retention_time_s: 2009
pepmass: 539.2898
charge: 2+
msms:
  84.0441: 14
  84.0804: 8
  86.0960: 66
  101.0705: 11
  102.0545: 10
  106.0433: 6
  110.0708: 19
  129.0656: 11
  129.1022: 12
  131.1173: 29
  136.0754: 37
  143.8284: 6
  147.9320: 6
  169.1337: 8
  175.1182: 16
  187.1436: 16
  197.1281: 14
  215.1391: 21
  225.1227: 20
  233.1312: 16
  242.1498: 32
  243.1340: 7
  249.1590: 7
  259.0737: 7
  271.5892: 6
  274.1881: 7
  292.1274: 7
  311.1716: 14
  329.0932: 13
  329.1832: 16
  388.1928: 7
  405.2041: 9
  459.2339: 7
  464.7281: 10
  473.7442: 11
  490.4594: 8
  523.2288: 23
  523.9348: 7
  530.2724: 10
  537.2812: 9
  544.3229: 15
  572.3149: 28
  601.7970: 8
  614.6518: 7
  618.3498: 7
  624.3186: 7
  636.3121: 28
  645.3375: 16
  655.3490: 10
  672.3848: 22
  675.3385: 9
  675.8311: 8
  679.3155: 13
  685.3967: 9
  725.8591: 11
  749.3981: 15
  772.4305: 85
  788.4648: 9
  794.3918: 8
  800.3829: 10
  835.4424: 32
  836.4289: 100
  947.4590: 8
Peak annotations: imm. Q-NH3 (84.0441), imm. L/I (86.0960), imm. Q (101.0705), y_1+ (175.1182), b_2-NH3+ (225.1227), b_2+ (242.1498), b_3-H2O+ (311.1716), b_3+ (329.1832), y_4-CH4SO+ (459.2339), y_8-H2O++ (473.7442), y_4+ (523.2288), y_5-CH4SO+ (572.3149), y_5+ (636.3121), y_6-CH4SO+ (685.3967), y_6+ (749.3981), y_7-CH4SO+ (772.4305), y_7+ (836.4289), y_8-NH3+ (947.4590)
Sequences that fit:
1. LQSILSNM(+15.99)R (0.99)
PTMs: oxidation on M8 | Molecular formula: C44H80N14O15S | Explained intensity: 49% | Bond coverage: 5 of 8 | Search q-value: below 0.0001 | Observed mass: 1076.565 Da | Residues the ladder does not order: L1-Q2, S6-M8

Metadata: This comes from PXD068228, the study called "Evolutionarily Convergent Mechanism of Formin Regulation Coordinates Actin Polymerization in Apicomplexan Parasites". Sample from Toxoplasma gondii ME49. Conditions of this sample: strain: ME49; extract: in-gel tryptic digest. Proteolytic enzyme: trypsin. Source instrument: Orbitrap Eclipse.